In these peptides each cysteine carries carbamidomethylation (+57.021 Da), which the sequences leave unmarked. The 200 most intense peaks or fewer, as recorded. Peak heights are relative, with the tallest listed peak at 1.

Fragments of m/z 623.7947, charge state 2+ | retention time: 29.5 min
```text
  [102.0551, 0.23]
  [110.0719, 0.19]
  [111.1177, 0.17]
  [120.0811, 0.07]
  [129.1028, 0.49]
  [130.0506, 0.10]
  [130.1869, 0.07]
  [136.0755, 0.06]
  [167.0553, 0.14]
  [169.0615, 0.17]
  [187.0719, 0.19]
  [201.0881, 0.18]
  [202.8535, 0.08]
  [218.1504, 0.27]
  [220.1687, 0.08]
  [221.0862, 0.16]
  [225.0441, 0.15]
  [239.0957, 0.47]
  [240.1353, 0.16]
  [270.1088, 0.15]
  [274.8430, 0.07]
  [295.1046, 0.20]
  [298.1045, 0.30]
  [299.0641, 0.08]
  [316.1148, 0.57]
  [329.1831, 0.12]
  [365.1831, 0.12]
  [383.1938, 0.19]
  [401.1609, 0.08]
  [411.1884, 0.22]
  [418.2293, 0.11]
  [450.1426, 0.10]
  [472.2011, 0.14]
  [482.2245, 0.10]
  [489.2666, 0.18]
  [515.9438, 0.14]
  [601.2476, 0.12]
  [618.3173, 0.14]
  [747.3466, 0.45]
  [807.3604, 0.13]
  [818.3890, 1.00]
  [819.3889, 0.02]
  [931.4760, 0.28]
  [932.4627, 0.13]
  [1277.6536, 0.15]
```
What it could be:
1) EGEIAEEAAEKA | 0.99
Chemical formula: C51H83N13O23 | Error: +1.9 ppm | Bonds covered: 8 of 11 | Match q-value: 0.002 | From protein: Caveolae-associated protein 2 (CAVIN2, O95810) | Order not shown by the fragments: E1-G2, A9-E10, K11-A12
Ion assignments:
102.0551: a1
169.0615: b2-H2O
187.0719: b2
201.0881: int AE
218.1504: y2
298.1045: b3-H2O
316.1148: b3
329.1831: y3-H2O
411.1884: b4-H2O
418.2293: y4
482.2245: b5-H2O
489.2666: y5
618.3173: y6
747.3466: y7
818.3890: y8
819.3889: y8 isotope
931.4760: y9

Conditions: This one is from Homo sapiens. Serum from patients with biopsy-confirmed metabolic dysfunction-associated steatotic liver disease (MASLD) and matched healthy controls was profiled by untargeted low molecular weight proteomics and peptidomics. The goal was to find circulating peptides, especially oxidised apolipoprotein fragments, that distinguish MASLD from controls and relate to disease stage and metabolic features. Sample details: material: serum. Protease digestion: not performed. Recorded on Q Exactive.